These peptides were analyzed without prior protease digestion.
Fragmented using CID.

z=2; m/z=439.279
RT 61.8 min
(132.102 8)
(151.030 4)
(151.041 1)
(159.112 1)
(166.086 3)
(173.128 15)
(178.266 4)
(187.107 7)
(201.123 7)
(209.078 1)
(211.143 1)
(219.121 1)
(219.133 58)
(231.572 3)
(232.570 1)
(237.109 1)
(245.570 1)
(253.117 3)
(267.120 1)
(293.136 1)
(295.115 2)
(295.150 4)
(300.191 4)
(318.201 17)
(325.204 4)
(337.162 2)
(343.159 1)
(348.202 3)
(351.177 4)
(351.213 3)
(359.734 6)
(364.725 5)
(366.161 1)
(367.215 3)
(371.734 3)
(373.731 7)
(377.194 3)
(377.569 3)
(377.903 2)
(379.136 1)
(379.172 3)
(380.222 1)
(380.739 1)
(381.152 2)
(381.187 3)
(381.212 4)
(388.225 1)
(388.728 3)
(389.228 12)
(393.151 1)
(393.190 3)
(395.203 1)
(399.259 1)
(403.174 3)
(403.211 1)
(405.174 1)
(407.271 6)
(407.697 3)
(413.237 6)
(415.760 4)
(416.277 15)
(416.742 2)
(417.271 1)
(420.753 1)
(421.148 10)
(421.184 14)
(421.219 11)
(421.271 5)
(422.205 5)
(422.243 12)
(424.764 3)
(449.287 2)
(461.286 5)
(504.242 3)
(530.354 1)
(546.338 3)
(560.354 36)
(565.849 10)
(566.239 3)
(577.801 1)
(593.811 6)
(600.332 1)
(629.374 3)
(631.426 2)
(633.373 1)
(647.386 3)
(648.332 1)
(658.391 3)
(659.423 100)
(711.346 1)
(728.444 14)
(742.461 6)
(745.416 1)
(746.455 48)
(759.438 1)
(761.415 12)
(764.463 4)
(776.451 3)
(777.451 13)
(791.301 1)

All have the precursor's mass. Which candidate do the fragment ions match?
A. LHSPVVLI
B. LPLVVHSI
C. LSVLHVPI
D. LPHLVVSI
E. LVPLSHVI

D.

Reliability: 99%
Peak identities: 132.102 [y1]; 219.133 [y2]; 318.201 [y3]; 417.271 [y4]; 530.354 [y5]; 764.463 [y7]; 211.143 [b2]; 348.202 [b3]; 461.286 [b4]; 560.354 [b5]; 659.423 [b6]; 746.455 [b7]; 373.731 [b7^2]; 201.123 [y2-18]; 300.191 [y3-18]; 399.259 [y4-18]; 325.204 [y6-18^2]; 728.444 [b7-18]; 364.725 [b7-18^2]; 631.426 [a6]; 159.112 [internal-VS-28]; 187.107 [internal-VS]; 449.287 [internal-HLVV]; 546.338 [internal-PHLVV]; 633.373 [internal-PHLVVS]